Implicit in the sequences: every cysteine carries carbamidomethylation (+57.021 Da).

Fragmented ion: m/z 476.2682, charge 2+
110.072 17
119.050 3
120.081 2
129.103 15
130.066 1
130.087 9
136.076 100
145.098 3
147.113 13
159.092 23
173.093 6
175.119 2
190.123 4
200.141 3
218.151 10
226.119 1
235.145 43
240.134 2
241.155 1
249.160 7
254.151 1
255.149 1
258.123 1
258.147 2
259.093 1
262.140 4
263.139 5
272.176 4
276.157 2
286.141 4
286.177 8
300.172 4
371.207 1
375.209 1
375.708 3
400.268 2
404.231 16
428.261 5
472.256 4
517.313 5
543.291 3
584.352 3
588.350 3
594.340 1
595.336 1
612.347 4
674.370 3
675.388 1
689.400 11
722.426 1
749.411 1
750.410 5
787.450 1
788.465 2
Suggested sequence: YVTAIWAK
ID confidence: 99%
Also possible: none
Modified residues: none | Calculated monoisotopic mass: 950.5226 Da | Intensity explained: 76% | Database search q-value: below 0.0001 | Taxon: Neurospora crassa
Annotated peaks:
129.103 → y1-H2O
130.087 → y1-NH3
136.076 → immonium Y
145.098 → int(TA-CO)
147.113 → y1
159.092 → immonium W
173.093 → int(TA)
200.141 → y2-H2O
218.151 → y2
235.145 → a2
258.123 → int(WA)
263.139 → b2
272.176 → int(IW-CO)
286.177 → int(TAI)
300.172 → int(IW)
371.207 → int(AIW)
404.231 → y3
472.256 → int(TAIW)
517.313 → y4
588.350 → y5
689.400 → y6
788.465 → y7

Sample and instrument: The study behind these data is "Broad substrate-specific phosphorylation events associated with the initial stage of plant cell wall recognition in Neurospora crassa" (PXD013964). Source organism: Neurospora crassa. Sample conditions: strain: FGSC 2489; genotype: wild type; medium: Vogel's salts, pre-grown on 2% sucrose; treatment: D-xylose; dose: 2 mM; time: 2 minute. Proteins were cut into peptides with trypsin. Recorded on Q Exactive.